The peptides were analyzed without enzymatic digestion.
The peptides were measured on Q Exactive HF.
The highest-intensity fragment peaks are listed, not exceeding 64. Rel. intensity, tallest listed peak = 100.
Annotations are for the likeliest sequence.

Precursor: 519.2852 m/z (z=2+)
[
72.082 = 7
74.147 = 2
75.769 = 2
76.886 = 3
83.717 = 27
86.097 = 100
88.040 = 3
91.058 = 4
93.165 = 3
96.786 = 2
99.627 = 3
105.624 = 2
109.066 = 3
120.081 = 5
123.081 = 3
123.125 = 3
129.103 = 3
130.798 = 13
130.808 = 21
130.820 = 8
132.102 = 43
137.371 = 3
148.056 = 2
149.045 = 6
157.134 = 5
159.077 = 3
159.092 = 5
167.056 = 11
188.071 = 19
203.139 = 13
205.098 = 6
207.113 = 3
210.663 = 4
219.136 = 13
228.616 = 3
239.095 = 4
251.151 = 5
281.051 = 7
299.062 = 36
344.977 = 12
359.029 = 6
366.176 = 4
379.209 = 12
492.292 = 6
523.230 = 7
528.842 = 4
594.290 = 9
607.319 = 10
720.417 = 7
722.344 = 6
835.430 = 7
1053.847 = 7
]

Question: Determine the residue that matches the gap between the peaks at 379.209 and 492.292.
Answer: A residue mass of 113.084, that of leucine or isoleucine (L/I), matches the observed gap of 113.083.

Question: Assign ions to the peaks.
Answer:
132.102  y1
203.139  y2
379.209  b3
492.292  b4
607.319  b5
835.430  b7
366.176  int. HLD
86.097  imm L/I
88.040  imm D

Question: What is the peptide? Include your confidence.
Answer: LQHLDLDAL, 98%

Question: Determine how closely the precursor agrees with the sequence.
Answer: The error is +0.5 ppm, given a calculated m/z of 519.2849.